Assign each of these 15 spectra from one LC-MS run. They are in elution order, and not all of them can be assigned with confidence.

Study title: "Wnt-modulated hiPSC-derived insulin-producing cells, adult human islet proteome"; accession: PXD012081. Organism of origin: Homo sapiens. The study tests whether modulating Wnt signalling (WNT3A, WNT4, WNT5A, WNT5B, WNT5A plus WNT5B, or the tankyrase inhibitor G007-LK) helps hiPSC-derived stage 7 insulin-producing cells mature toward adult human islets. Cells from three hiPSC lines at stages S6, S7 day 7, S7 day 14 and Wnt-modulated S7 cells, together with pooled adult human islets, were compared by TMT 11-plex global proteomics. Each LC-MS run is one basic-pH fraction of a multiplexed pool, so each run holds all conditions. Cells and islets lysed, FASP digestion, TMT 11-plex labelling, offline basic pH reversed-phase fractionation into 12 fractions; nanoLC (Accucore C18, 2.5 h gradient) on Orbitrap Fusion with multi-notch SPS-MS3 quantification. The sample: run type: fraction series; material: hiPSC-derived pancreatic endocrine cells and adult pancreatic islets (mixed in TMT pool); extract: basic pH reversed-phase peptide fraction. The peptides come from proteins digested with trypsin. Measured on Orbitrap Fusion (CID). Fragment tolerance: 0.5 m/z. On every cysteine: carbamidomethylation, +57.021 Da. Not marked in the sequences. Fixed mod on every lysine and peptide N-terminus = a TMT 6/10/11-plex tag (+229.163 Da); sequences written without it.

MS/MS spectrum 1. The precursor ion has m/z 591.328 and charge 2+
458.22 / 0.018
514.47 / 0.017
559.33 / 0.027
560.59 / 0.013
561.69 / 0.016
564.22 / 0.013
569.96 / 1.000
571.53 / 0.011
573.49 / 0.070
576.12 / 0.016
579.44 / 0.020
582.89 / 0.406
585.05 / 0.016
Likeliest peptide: no peptide assigned

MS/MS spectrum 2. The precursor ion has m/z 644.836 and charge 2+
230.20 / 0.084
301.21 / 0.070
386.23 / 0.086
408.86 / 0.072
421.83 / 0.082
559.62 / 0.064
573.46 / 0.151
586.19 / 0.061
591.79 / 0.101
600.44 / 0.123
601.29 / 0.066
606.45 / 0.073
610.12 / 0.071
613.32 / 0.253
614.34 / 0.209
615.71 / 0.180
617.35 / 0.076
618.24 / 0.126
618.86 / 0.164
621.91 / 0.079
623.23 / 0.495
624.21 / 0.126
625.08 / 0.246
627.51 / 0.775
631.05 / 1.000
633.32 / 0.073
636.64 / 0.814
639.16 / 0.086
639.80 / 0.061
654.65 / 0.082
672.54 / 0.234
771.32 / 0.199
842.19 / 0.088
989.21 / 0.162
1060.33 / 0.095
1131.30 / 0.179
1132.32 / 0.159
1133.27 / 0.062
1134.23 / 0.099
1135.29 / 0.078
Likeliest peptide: none found

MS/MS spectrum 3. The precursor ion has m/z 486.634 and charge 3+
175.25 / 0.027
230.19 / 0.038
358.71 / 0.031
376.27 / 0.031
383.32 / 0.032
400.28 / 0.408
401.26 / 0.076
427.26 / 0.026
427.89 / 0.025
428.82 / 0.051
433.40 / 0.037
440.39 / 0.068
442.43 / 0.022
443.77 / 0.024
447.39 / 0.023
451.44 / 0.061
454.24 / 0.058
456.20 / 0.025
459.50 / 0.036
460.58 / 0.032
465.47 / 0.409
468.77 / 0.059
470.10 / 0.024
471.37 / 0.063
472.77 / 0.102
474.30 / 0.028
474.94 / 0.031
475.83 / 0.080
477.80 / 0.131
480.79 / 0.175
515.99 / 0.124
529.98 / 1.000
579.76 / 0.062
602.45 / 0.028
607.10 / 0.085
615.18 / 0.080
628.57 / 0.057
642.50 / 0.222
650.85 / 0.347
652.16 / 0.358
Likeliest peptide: AASLKEPGAR
Posterior probability: 85%
PTMs: only the fixed ones | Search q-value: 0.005
Interpreted peaks:
m/z 175.25: y1
m/z 400.28: y4
m/z 401.26: y4+i
m/z 443.77: y6²⁺
m/z 465.47: b5²⁺
m/z 480.79: precursor-H2O³⁺
m/z 529.98: b6²⁺
m/z 607.10: b8²⁺
m/z 642.50: b9²⁺

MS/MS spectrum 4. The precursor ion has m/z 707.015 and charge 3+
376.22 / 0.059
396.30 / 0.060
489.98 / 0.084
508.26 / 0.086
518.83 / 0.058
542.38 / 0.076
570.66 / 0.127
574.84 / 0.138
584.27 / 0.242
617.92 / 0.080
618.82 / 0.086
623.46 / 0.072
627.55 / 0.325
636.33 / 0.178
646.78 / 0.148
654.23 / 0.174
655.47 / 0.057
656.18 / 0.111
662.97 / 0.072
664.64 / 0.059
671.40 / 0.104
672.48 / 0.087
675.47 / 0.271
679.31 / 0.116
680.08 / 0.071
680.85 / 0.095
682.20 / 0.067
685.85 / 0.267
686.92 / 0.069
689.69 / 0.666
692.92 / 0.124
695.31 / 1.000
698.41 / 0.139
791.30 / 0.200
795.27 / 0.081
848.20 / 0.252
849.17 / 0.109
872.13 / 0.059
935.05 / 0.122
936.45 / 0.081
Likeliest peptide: SGPGPGLGSGSTSGPADSVM[+15.9949]R
Posterior probability: 90%
PTMs: oxidation on M20 | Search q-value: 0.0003 | From protein: Microtubule-associated protein 6 (MAP6, Q96JE9)
Interpreted peaks:
m/z 396.30: y7²⁺
m/z 508.26: y4
m/z 518.83: y10²⁺
m/z 542.38: b11²⁺
m/z 627.55: b13-H2O²⁺
m/z 636.33: b13²⁺
m/z 662.97: y14²⁺
m/z 664.64: b14²⁺
m/z 682.20: b6
m/z 791.30: y7
m/z 795.27: b7
m/z 848.20: y8
m/z 849.17: y8+i

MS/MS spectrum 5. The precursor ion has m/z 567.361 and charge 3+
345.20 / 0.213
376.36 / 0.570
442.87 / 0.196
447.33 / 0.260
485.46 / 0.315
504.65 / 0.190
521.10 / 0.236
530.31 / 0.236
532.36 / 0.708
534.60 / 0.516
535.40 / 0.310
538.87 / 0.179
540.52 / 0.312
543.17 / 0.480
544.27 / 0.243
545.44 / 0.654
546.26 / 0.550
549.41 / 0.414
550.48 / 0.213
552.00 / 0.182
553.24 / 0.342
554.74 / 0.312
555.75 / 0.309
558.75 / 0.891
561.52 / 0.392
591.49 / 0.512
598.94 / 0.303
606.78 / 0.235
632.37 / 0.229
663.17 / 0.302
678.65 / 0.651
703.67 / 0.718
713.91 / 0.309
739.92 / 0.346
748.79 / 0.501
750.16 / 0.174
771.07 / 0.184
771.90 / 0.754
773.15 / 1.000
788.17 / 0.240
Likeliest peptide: DKPLGVQQK
Posterior probability: 65%
Interpreted peaks:
m/z 345.20: b1
m/z 376.36: y1
m/z 485.46: b5²⁺
m/z 561.52: precursor-H2O³⁺
m/z 598.94: b7²⁺
m/z 632.37: y3
m/z 663.17: b8²⁺
m/z 678.65: y8²⁺

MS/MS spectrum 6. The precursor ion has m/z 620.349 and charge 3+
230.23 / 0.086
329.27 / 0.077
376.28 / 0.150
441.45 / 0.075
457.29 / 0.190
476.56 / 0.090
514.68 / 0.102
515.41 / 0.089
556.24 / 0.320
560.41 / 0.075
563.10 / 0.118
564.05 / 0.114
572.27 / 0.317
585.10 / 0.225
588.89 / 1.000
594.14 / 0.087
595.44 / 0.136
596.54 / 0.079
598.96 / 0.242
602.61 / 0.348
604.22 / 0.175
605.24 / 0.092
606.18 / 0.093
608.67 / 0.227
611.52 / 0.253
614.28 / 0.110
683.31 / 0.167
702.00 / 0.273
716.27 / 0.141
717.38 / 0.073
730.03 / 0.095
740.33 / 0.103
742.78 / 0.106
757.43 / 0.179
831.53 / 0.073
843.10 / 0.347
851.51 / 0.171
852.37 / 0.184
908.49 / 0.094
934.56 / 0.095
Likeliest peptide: VQPEGPAPSLPRPER
Posterior probability: 85%
PTMs: only the fixed ones | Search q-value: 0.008 | From protein: Cyclic AMP-dependent transcription factor ATF-6 beta (ATF6B, Q99941)
Interpreted peaks:
m/z 329.27: b1
m/z 457.29: b2
m/z 476.56: y8²⁺
m/z 560.41: y10²⁺
m/z 588.89: y11²⁺
m/z 683.31: b4
m/z 702.00: y13²⁺
m/z 730.03: b12²⁺
m/z 740.33: b5
m/z 843.10: b14²⁺
m/z 908.49: b7

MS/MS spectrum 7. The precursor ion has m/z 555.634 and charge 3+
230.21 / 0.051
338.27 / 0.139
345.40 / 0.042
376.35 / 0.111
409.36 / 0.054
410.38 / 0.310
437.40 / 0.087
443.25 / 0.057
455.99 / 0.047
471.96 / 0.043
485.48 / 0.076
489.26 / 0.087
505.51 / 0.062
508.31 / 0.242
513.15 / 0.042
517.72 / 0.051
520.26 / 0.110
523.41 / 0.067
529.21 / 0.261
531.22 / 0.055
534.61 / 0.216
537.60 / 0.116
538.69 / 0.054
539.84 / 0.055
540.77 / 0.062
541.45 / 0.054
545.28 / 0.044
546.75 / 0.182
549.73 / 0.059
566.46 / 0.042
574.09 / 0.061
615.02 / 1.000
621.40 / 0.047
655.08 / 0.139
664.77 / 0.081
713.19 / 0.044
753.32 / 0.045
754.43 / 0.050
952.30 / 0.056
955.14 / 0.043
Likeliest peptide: no reliable match

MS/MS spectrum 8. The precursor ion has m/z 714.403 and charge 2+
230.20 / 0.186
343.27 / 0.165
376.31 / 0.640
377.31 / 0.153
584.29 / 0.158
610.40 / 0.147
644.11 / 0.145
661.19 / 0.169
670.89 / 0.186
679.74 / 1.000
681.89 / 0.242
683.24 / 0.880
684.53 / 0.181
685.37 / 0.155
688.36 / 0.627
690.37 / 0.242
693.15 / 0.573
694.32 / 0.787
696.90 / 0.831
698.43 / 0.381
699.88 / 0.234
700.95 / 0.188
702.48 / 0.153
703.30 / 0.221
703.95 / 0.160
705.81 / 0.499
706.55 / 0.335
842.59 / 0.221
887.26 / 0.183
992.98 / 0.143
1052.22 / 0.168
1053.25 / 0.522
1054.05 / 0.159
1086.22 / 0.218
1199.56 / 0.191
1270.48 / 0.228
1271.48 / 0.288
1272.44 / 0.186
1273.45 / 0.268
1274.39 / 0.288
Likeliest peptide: no reliable match

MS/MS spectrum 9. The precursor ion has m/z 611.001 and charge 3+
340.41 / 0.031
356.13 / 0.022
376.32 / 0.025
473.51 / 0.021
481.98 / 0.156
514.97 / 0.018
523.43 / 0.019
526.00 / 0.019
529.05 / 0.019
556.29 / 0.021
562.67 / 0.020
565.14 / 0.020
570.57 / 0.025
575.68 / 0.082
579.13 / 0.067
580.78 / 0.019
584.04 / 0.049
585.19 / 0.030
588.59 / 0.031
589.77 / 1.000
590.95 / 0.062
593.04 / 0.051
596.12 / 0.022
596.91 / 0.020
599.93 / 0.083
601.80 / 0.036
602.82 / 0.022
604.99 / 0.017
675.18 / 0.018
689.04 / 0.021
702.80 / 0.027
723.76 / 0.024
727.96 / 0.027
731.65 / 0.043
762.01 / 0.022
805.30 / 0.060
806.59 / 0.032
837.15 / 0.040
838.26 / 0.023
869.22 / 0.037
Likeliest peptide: unassigned

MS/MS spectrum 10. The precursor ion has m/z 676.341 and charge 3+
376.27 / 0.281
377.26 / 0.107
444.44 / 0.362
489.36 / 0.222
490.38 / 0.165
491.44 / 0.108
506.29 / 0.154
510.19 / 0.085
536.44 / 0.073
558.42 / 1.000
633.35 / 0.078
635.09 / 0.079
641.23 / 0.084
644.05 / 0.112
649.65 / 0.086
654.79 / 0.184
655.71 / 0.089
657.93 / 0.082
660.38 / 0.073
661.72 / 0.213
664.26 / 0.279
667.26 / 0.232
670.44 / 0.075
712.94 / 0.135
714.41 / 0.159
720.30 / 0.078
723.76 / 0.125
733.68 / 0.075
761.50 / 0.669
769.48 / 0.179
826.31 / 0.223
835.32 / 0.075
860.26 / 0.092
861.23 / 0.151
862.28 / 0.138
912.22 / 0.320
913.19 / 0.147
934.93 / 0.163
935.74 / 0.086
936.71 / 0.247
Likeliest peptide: not identified

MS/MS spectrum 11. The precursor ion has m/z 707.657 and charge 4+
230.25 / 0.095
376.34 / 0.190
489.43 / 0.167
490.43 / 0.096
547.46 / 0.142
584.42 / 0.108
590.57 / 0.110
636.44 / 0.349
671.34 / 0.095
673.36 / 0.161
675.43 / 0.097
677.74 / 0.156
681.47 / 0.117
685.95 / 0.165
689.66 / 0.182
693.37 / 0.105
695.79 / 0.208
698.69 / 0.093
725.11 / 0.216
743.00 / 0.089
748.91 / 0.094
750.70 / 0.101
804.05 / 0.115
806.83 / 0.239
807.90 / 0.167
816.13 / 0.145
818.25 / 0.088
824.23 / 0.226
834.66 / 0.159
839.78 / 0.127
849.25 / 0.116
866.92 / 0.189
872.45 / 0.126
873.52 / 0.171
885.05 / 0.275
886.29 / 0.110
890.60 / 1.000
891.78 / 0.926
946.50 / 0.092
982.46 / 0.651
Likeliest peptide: QLLSQMEEKEEQYKK
Posterior probability: 60%
Not ruled out: HVQETRKQNMILSDEAIK [10%]
Interpreted peaks, assuming the first:
m/z 376.34: y1
m/z 547.46: y7³⁺
m/z 584.42: b3
m/z 590.57: y8³⁺
m/z 671.34: b4
m/z 748.91: y12³⁺
m/z 824.23: y14³⁺
m/z 885.05: y8²⁺

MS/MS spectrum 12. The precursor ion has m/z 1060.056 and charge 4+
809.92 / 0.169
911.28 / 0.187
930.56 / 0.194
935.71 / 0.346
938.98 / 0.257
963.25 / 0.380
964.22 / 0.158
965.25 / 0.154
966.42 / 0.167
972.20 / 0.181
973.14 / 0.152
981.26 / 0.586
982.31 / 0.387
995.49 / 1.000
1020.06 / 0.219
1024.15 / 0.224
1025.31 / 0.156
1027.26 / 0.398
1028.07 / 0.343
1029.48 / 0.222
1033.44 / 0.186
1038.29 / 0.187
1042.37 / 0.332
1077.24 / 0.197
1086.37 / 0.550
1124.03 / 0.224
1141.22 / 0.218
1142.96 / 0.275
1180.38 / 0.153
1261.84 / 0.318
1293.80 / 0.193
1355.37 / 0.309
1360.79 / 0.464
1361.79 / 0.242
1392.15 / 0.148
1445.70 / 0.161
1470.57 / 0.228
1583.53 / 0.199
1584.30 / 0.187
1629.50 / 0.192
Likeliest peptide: unassigned

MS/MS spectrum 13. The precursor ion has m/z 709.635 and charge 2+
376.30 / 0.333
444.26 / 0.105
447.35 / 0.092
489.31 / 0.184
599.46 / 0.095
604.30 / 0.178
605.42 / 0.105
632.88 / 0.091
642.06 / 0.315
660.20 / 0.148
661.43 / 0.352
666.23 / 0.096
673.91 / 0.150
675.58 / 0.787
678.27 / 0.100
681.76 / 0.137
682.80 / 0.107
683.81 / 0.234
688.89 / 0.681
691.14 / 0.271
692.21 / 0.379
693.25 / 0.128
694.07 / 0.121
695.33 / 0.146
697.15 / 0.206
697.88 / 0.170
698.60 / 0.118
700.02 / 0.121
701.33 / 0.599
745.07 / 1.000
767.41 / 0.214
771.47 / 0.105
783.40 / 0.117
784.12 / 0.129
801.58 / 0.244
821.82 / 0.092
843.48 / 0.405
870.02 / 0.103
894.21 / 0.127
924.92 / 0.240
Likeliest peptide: no peptide assigned

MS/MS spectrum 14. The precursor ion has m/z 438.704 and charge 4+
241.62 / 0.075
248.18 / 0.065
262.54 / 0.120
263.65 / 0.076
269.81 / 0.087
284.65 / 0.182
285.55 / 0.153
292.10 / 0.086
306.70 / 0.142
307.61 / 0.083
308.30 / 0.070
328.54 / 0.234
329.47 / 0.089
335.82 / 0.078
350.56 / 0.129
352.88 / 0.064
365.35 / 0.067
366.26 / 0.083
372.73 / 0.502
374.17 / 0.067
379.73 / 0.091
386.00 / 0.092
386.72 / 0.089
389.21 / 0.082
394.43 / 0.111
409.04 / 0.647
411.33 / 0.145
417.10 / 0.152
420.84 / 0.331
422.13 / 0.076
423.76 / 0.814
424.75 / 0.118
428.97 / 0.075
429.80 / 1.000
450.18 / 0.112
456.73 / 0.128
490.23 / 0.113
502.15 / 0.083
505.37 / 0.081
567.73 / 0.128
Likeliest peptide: no reliable match

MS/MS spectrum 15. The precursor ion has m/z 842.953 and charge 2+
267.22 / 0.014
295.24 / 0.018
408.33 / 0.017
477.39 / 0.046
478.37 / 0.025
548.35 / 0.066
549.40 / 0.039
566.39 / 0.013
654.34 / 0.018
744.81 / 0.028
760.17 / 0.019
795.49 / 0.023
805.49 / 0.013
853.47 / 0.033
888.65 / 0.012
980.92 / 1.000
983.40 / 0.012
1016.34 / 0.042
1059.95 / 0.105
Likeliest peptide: no reliable match